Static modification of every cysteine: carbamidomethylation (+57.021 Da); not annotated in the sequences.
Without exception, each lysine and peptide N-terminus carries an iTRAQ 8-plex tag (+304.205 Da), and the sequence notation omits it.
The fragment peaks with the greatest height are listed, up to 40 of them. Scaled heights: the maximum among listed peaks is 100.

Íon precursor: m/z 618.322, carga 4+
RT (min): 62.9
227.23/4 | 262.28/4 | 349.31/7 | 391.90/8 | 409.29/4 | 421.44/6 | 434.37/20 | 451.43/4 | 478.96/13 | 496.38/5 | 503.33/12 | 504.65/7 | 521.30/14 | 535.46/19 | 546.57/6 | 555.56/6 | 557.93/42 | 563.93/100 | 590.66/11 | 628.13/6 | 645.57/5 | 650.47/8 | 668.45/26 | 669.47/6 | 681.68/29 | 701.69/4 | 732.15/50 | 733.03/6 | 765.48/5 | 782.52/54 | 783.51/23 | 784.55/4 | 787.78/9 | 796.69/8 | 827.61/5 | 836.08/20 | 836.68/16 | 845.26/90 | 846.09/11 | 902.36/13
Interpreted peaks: y3 +SFR = 409.29 | y4²⁺ +K = 421.44 | y5²⁺ +D = 478.96 | y6²⁺ +L = 535.46 | y8²⁺ +YE = 681.68 | y9²⁺ +T = 732.15 | y10²⁺ +E = 796.69 | y11²⁺ +P = 845.26 | y11³⁺ = 563.93 | y12²⁺ +N = 902.36 | b1 +E = 434.37 | b2 +S = 521.30 | b3 +F = 668.45 | b4 +N = 782.52 | b4²⁺ = 391.90 | b7²⁺ +PET = 555.56 | b9²⁺ +YE = 701.69 | y10-H2O²⁺ = 787.78 | y11-H2O²⁺ = 836.08 | y11-H2O³⁺ = 557.93 | b2-H2O = 503.33 | b3-H2O = 650.47 | b4-NH3 = 765.48 | b7-H2O²⁺ = 546.57 | b3 iso1 = 669.47 | b4 iso1 = 783.51
Best candidate: ESFNPETYELDKSFR
Match confidence: secure, 99%
Modified residues: only the fixed ones | Calculated monoisotopic mass: 2469.2637 Da | Backbone bonds with an ion: 11 of 14 | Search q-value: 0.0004 | Precursor neutral mass: 2469.259 Da | Order taken from the database: Y8-E9, S13-R15

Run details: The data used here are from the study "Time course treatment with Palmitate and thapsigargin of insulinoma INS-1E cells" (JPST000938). The biological source of the sample is Rattus rattus. Sample details: material: INS-1E insulinoma cells; strain: INS-1E. Proteins were digested with trypsin. Precursors were fragmented using CID; instrument: LTQ Orbitrap Velos. MS2 resolution: low (0.5 m/z tolerance).